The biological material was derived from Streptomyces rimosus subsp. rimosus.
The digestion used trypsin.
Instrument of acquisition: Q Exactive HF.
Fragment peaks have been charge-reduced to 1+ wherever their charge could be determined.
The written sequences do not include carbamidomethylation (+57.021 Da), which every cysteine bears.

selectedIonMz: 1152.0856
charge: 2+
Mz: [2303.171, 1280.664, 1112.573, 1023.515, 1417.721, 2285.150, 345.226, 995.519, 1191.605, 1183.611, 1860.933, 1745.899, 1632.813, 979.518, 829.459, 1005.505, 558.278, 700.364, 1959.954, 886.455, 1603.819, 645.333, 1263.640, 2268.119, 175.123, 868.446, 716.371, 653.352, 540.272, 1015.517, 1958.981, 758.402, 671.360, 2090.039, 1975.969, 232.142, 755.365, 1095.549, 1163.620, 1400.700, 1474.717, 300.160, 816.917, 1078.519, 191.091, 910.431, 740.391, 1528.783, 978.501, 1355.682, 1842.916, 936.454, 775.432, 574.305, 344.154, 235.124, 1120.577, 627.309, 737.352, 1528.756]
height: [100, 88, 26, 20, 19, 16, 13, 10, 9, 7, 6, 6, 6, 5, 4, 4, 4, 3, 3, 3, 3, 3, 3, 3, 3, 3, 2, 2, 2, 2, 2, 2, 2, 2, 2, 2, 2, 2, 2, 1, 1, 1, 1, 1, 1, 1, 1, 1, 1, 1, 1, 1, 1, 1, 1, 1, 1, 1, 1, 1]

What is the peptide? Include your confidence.
LTLDDLSQHPAPGELAANDIGR (very high)

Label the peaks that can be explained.
mz,ion
232.142,y2
345.226,y3
540.272,b5-H2O
558.278,b5
574.305,y5
645.333,y6
653.352,b6-H2O
671.360,b6
700.364,y14-H2O^2
716.371,y7
740.391,b7-H2O
758.402,b7
816.917,y16^2
829.459,y8
868.446,b8-H2O
886.455,b8
995.519,a9
1005.505,b9-H2O
1015.517,y10
1023.515,b9
1095.549,y21^2
1112.573,y11
1120.577,b10
1183.611,y12
1191.605,b11
1263.640,y13-NH3
1280.664,y13
1400.700,y14-NH3
1417.721,y14
1474.717,b14
1528.756,y15-NH3
1632.813,y16
1745.899,y17
1842.916,y18-H2O
1860.933,y18
1975.969,y19
2303.171,p